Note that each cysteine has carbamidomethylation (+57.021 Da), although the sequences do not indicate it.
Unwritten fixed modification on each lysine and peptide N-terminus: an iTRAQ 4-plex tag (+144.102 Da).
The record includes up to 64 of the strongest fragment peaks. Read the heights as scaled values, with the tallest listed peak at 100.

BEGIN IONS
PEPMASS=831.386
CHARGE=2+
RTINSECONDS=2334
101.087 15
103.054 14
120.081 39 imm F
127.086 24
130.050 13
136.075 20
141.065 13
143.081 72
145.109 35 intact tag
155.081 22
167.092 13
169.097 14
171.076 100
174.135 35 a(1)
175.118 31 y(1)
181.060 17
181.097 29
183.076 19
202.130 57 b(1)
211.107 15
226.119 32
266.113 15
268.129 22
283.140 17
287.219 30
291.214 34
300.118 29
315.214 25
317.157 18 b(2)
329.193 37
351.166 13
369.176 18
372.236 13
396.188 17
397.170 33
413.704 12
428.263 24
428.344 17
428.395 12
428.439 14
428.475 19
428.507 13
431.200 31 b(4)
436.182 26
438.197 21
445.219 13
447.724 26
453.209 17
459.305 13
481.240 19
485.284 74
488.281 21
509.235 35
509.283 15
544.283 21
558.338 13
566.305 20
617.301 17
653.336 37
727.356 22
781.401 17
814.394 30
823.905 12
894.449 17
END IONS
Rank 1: GDGGPPGM[Oxidation]TGFPGAAGR
Probability correct: 75%
Next best: GDGGPPGMTGFP[Oxidation]GAAGR [10%]
The site of the modification is ambiguous.
Protein: Collagen alpha-2(I) chain (COL1A2, P08123)
Protein positions: 778-794
Neutral mass: 1660.757 Da

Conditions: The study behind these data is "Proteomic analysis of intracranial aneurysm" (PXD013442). The material is from Homo sapiens. Sample details: material: brain vessel tissue; groups in itraq mix: control and three intracranial aneurysm subgroups (pooled). Protein cleavage by trypsin. Instrument = LTQ Orbitrap; fragmentation = HCD.